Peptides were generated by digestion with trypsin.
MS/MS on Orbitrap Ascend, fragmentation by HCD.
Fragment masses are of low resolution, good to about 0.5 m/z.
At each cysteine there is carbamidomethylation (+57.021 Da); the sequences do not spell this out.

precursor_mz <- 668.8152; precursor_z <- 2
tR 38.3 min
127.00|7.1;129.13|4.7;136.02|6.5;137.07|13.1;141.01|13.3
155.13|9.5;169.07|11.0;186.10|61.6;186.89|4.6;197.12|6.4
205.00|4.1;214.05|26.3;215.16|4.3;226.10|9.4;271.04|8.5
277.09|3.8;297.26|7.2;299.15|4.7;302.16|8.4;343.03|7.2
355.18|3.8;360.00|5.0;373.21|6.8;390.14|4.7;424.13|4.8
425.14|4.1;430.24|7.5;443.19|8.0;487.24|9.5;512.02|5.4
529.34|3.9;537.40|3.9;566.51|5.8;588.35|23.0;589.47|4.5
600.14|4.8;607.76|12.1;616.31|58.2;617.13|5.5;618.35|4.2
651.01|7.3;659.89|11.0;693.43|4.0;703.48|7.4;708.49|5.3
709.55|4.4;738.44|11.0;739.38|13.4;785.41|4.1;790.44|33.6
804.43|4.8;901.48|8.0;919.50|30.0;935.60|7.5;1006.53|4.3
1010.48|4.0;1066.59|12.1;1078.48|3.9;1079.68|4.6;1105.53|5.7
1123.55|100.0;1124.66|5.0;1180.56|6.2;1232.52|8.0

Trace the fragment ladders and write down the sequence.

Precursor (2+) at m/z 668.8152: neutral mass 1335.616 Da.

The y series is read from the C-terminus and starts from water plus a proton (19.018):
y ion 155.13: +136.11 = a stretch of undetermined residues
y ion 302.16: +147.03 = F
y ion 373.21: +71.05 = A
y ion 430.24: +57.03 = G
y ion 487.24: +57.00 = G
y ion 588.35: +101.11 = T
y ion 703.48: +115.13 = D
y ion 790.44: +86.96 = S
y ion 919.50: +129.06 = E
y ion 1066.59: +147.09 = F
y ion 1123.55: +56.96 = G
The whole peptide (MH+) lies 213.07 above the last y ion, matching a gap that fits G + R, or N + V (order open)

b series, reading in from the N-terminus, initial value a proton (1.007):
b2 214.05: +213.04 = a gap that fits G + R, or N + V (order open)
b3 271.04: +56.99 = G

Result: [213.04]GFESDTGGAF[136.11], incomplete where a mass is shown.

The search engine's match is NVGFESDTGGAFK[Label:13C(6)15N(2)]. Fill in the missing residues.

NV accounts for the 213.04 gap (calc. 213.111).
K[Label:13C(6)15N(2)] accounts for the 136.11 gap (calc. 136.109).
Whole peptide: calculated 1335.619 Da, measured 1335.616.

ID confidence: 0.99
Labelled peaks: y1-H2O 137.07, y1 155.13, a2 186.10, b2-NH3 197.12, b2 214.05, b3 271.04, y2 302.16, y3-H2O 355.18, y3 373.21, a4 390.14, y4 430.24, y5 487.24, b5-H2O 529.34, y6 588.35, y6 iso1 589.47, b6-H2O 616.31, b6-H2O iso1 617.13, precursor-H2O^2 659.89, y7 703.48, y8 790.44, y9-H2O 901.48, y9 919.50, y10 1066.59, y11-H2O 1105.53, y11 1123.55, y11 iso1 1124.66